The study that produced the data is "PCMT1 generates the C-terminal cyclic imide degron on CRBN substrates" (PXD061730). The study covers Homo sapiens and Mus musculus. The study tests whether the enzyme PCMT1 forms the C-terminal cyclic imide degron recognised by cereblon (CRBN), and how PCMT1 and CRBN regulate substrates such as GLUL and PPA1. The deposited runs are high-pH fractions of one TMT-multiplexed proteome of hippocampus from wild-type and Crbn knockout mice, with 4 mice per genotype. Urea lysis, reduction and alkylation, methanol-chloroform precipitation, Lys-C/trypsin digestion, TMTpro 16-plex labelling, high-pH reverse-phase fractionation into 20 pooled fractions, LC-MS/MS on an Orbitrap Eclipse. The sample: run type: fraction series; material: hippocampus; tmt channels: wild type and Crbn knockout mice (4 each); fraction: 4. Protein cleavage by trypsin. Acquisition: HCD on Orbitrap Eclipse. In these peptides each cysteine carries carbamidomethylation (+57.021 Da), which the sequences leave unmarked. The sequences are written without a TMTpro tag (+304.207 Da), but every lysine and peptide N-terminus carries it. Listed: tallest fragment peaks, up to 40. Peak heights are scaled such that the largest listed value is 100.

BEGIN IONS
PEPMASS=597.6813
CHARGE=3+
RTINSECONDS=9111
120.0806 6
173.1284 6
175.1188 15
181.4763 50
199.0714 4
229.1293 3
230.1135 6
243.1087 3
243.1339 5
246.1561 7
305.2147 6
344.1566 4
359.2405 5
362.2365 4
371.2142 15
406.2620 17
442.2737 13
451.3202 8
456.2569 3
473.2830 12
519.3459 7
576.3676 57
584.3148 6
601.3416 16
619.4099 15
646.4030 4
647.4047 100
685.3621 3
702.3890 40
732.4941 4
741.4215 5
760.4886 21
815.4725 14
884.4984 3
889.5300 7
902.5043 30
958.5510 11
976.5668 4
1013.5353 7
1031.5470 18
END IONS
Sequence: TLGALESLTQNLAR
Confidence in the match: 99%
Modifications: only the fixed ones | Mass error: -0.1 ppm | Intensity explained: 80% | Cleavages seen: 13 of 13 | From protein: Matrilin-4 (Matn4, O89029) | Protein positions: 595-608 | Species: Mus musculus | Precursor neutral mass: 1790.022 Da
Matched peaks:
* 175.1188 = y1
* 229.1293 = y2-NH3
* 230.1135 = int(TQ)
* 243.1087 = int(QN)
* 243.1339 = int(LE)
* 246.1561 = y2
* 305.2147 = whole tag
* 344.1566 = int(TQN)
* 359.2405 = y3
* 406.2620 = b1
* 456.2569 = y4-NH3
* 473.2830 = y4
* 519.3459 = b2
* 576.3676 = b3
* 584.3148 = y5-NH3
* 601.3416 = y5
* 619.4099 = a4
* 647.4047 = b4
* 685.3621 = y6-NH3
* 702.3890 = y6
* 732.4941 = a5
* 760.4886 = b5
* 815.4725 = y7
* 884.4984 = y8-H2O
* 889.5300 = b6
* 902.5043 = y8
* 958.5510 = b7-H2O
* 976.5668 = b7
* 1013.5353 = y9-H2O
* 1031.5470 = y9